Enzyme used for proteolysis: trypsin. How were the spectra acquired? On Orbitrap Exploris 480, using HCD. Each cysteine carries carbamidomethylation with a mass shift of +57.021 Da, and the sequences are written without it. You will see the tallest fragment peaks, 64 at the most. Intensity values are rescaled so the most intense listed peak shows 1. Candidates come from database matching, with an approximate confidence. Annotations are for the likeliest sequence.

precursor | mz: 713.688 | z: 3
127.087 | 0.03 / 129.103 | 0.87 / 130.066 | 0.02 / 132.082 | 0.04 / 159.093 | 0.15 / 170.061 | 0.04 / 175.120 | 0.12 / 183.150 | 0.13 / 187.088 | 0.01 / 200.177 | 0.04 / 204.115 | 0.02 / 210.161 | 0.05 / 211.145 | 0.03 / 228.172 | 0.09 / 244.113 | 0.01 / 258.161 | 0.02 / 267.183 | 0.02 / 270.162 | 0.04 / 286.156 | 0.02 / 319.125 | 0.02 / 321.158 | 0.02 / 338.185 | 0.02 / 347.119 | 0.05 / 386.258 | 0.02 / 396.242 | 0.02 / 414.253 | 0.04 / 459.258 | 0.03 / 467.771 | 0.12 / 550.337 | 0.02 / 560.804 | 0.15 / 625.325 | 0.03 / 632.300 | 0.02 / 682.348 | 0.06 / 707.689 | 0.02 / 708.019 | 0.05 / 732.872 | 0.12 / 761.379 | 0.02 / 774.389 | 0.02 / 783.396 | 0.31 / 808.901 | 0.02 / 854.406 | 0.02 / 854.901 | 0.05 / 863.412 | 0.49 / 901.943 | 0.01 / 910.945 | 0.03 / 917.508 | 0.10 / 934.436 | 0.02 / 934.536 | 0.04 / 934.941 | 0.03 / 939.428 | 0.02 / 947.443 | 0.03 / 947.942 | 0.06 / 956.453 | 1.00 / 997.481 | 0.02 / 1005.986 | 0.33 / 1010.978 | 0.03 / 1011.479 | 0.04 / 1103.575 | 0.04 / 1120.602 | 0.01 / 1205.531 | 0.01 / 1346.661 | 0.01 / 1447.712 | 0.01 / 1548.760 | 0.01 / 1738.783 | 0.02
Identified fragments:
- y1, 175.120
- y2, 338.185
- y4, 550.337
- y7, 934.536
- y7++, 467.771
- y9, 1120.602
- y9++, 560.804
- y10++, 625.325
- y11++, 682.348
- y12++, 732.872
- y13++, 783.396
- y14++, 863.412
- y15++, 956.453
- y16++, 1005.986
- b2, 228.172
- b3, 414.253
- b10, 1205.531
- y2-NH3, 321.158
- y7-NH3, 917.508
- y7-NH3++, 459.258
- y9-NH3, 1103.575
- y11-NH3, 1346.661
- y12-NH3, 1447.712
- y13-NH3, 1548.760
- y13-H2O++, 774.389
- y14-H2O++, 854.406
- y14-NH3++, 854.901
- y15-H2O++, 947.443
- y15-NH3++, 947.942
- y16-NH3++, 997.481
- b2-H2O, 210.161
- b2-NH3, 211.145
- b3-H2O, 396.242
- a2, 200.177
- a3, 386.258
- parent-H2O+++, 707.689
- parent-NH3+++, 708.019
- internal VW-CO, 258.161
- internal VW, 286.156
- internal WC-CO, 319.125
- internal WC, 347.119
- imm. W, 159.093
Likeliest peptide: KVWCTTNEGEPMRIVYR [99%]
Intensity explained: 73%
Backbone bonds with an ion: 12 of 16
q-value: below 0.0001
Residues whose order the peaks leave open: G9-E10, P11-R13, I14-V15